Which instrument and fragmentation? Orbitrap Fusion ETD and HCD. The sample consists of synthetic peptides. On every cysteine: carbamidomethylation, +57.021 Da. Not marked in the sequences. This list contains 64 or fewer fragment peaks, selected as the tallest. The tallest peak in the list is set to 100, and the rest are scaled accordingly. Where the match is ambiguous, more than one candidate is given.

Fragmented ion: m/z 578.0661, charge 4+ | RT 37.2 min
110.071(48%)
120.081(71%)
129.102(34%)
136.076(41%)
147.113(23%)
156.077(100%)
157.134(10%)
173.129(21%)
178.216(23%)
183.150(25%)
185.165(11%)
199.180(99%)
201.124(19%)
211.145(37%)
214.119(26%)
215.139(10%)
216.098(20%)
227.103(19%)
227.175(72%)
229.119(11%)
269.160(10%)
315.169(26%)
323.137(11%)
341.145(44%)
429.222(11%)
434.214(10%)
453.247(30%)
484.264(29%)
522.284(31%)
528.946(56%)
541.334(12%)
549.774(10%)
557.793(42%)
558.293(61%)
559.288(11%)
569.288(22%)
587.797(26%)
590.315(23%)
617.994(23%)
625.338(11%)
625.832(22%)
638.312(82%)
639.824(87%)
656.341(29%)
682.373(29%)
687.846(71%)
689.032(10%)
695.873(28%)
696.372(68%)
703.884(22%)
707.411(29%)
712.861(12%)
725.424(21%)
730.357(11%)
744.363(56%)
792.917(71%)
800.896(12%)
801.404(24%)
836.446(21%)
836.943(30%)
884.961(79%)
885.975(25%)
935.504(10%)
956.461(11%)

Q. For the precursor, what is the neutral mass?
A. 2308.235 Da, the result of (m/z minus 1.00728) times 4.

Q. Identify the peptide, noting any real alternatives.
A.
1. ILVNTPSPLVTGLHHYNPSIH | secure

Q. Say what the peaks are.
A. 110.071 is Imm-H; 136.076 is Imm-Y; 156.077 is y1; 173.129 is int. VT-CO; 183.150 is int. PL-CO; 199.180 is a2; 201.124 is int. VT; 211.145 is int. PL; 214.119 is int. VN; 216.098 is int. NT; 227.175 is b2; 269.160 is y2; 315.169 is int. VNT; 434.214 is y7++; 453.247 is y4; 528.946 is y14+++; 541.334 is b5; 559.288 is y9++; 587.797 is y10++; 590.315 is y16+++; 638.312 is y11++; 687.846 is y12++; 707.411 is b7-H2O; 725.424 is b7; 730.357 is y6; 792.917 is y14++; 836.446 is y15++; 836.943 is y15++ isotope; 884.961 is y16++; 935.504 is y17++